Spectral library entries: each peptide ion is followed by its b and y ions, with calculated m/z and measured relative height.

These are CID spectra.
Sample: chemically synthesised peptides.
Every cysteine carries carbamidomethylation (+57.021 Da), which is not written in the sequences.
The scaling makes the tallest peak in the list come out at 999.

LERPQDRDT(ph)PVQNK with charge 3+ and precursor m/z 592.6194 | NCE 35
243.134	30	b2
244.645	10	y4^2
261.156	40	y2
370.190	10	b6^2
389.214	50	y3
399.235	50	b3
441.192	50	y7^2
448.241	60	b7^2
488.283	20	y4
496.288	10	b4
505.754	340	b8^2
519.242	110	y8^2
576.756	40	y9^2
585.336	999	y5
624.346	10	b5
640.785	20	y10^2
644.788	10	b10^2
689.312	70	y11^2
694.322	150	b11^2
739.373	130	b6
758.351	220	b12^2
766.349	70	y6
767.362	140	y12^2
815.373	60	b13^2
831.883	10	y13^2
881.376	10	y7
1037.478	10	y8

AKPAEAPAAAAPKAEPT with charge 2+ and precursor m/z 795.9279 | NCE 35
368.229	20	b4
368.703	190	b8^2
428.232	20	y9^2
439.740	50	b10^2
497.272	140	b5
512.277	20	y11^2
523.785	40	b12^2
545.293	20	y5
568.309	300	b6
612.317	10	y13^2
623.351	130	b14^2
642.346	370	y6
665.362	30	b7
687.872	999	b15^2
696.362	729	y15^2
713.383	180	y7
736.399	190	b8
760.409	40	y16^2
784.420	90	y8
807.436	140	b9
855.457	60	y9
878.473	210	b10
926.494	30	y10
949.510	519	b11
1023.547	569	y11
1046.563	20	b12
1094.584	170	y12
1174.658	60	b13
1223.627	40	y13
1245.695	40	b14
1294.664	10	y14
1374.738	170	b15
1391.717	60	y15

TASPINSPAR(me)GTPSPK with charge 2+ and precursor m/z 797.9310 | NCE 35
244.166	50	y2
331.198	10	y3
357.177	30	b4
414.240	10	y8^2
428.250	160	y4
462.767	10	y9^2
470.261	40	b5
505.275	60	b10^2
506.283	30	y10^2
529.298	100	y5
533.786	20	b11^2
563.304	70	y11^2
584.304	40	b6
586.320	130	y6
619.846	20	y12^2
632.836	10	b13^2
668.373	999	y13^2
671.336	60	b7
676.352	10	b14^2
711.889	709	y14^2
724.878	70	b15^2
747.407	60	y15^2
756.436	110	y7
768.389	50	b8
839.426	10	b9
924.526	350	y9
1009.543	60	b10
1011.558	210	y10
1066.564	90	b11
1125.601	180	y11
1167.612	450	b12
1238.685	50	y12
1335.738	70	y13
1351.696	310	b14
1422.770	20	y14
1448.749	20	b15

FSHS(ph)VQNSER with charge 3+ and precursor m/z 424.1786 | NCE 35
175.119	30	y1
253.122	10	y4^2
304.162	50	y2
317.151	100	y5^2
319.620	30	b5^2
366.685	10	y6^2
383.650	60	b6^2
391.194	999	y3
440.671	30	b7^2
505.237	310	y4
518.714	60	y8^2
562.230	20	y9^2
633.295	60	y5
638.233	20	b5

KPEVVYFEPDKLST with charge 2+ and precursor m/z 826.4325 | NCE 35
320.182	20	y3
355.198	30	b3
448.277	80	y4
454.266	160	b4
545.284	30	b9^2
550.269	20	y9^2
553.334	190	b5
563.304	20	y5
599.803	20	y10^2
649.337	30	y11^2
660.356	300	y6
666.845	80	b11^2
713.859	70	y12^2
716.398	170	b6
723.387	729	b12^2
762.385	170	y13^2
766.903	999	b13^2
789.399	110	y7
863.466	180	b7
936.467	90	y8
992.509	599	b8
1089.562	10	b9
1099.531	160	y9
1198.599	80	y10
1204.589	140	b10
1297.667	50	y11
1332.683	80	b11
1426.710	80	y12
1445.767	10	b12
1523.763	40	y13

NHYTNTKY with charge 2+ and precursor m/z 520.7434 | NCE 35
182.081	187	y1
252.109	375	b2
310.176	94	y2
411.224	94	y3
415.172	250	b3
430.206	999	b7^2
463.722	406	y7^2
626.314	187	y5
630.263	62	b5
731.311	500	b6
789.378	624	y6
859.406	187	b7
926.437	62	y7

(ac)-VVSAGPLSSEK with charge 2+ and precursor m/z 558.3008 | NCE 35
241.155	120	b2
328.187	170	b3
330.682	30	y6^2
359.193	20	y7^2
363.187	90	y3
394.711	30	y8^2
399.224	200	b4
438.227	70	y9^2
450.219	60	y4
456.245	190	b5
487.761	370	y10^2
660.356	280	y6
666.382	50	b7
717.378	999	y7
753.414	100	b8
788.415	210	y8
840.446	10	b9
875.447	250	y9
969.489	20	b10
974.515	20	y10

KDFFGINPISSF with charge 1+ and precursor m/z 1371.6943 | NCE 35
391.198	10	b3
538.266	40	b4
550.287	180	y5
595.287	40	b5
664.330	150	y6
708.372	529	b6
777.414	100	y7
822.414	739	b7
834.436	50	y8
919.467	110	b8
981.504	110	y9
1032.551	999	b9
1119.583	649	b10
1128.572	190	y10
1206.615	759	b11
1243.599	30	y11

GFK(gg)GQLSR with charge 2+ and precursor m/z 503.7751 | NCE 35
175.119	40	y1
205.097	20	b2
262.151	160	y2
373.203	70	b6^2
375.235	150	y3
401.730	899	y6^2
447.235	989	b3
475.264	150	y7^2
560.315	999	y5
632.315	60	b5
745.399	100	b6
802.453	120	y6
832.431	30	b7

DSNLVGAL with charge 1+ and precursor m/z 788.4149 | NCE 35
317.109	67	b3
359.229	67	y4
430.193	320	b4
472.313	40	y5
529.262	986	b5
586.356	213	y6
657.320	999	b7
673.388	27	y7

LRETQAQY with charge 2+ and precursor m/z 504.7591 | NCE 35
182.081	310	y1
270.192	80	b2
310.140	130	y2
350.193	120	b6^2
381.177	170	y3
399.235	20	b3
414.222	999	b7^2
610.283	10	y5
628.341	410	b5
699.378	340	b6
739.326	60	y6
827.437	769	b7

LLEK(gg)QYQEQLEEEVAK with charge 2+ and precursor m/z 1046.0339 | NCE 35
317.218	40	y3
356.218	20	b3
446.261	130	y4
575.304	220	y5
598.356	150	b4
704.346	300	y6
726.414	230	b5
758.886	50	b11^2
817.430	350	y7
823.407	20	b12^2
868.429	559	y13^2
887.928	60	b13^2
889.478	260	b6
932.950	330	y14^2
937.463	40	b14^2
945.489	270	y8
972.981	40	b15^2
989.492	370	y15^2
1017.536	310	b7
1074.531	490	y9
1146.579	170	b8
1202.590	509	y10
1274.638	140	b9
1365.653	999	y11
1387.722	200	b10
1493.712	490	y12
1516.764	160	b11
1645.807	100	b12
1735.850	40	y13
1774.849	90	b13
1864.892	20	y14
1873.918	120	b14
1944.955	30	b15